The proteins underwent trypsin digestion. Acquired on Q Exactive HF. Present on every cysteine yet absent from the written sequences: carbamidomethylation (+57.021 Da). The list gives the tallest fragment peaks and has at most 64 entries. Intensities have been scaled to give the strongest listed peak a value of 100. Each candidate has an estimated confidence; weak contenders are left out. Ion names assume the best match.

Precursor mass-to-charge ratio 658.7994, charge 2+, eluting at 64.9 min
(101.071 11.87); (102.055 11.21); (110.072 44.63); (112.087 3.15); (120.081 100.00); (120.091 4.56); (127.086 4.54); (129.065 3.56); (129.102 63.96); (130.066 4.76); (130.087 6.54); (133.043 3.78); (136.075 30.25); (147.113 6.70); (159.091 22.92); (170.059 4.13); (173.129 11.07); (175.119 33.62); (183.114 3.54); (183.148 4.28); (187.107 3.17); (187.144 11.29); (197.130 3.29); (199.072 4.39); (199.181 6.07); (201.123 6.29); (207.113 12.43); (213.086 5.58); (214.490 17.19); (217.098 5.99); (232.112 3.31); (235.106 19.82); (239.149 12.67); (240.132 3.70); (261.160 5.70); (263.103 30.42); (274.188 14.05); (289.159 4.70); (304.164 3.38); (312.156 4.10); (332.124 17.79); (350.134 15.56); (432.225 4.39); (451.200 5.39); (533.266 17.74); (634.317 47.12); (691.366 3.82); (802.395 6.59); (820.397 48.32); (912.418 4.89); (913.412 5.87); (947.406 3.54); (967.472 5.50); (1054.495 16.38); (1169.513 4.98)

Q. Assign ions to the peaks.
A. 101.071 -> imm. Q, 102.055 -> imm. E, 112.087 -> imm. R-NH3, 120.081 -> imm. F, 159.091 -> imm. W, 175.119 -> y1, 235.106 -> a2, 263.103 -> b2, 304.164 -> y2, 332.124 -> b3-H2O, 350.134 -> b3, 432.225 -> y3, 533.266 -> y4, 634.317 -> y5, 802.395 -> y6-H2O, 820.397 -> y6, 967.472 -> y7, 1054.495 -> y8, 1169.513 -> y9

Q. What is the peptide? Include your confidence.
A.
  FDSFWTTQER (very high)

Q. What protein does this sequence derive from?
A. C1q domain-containing protein (DPMN_162616, A0A9D4IUK5), residues 151 to 160.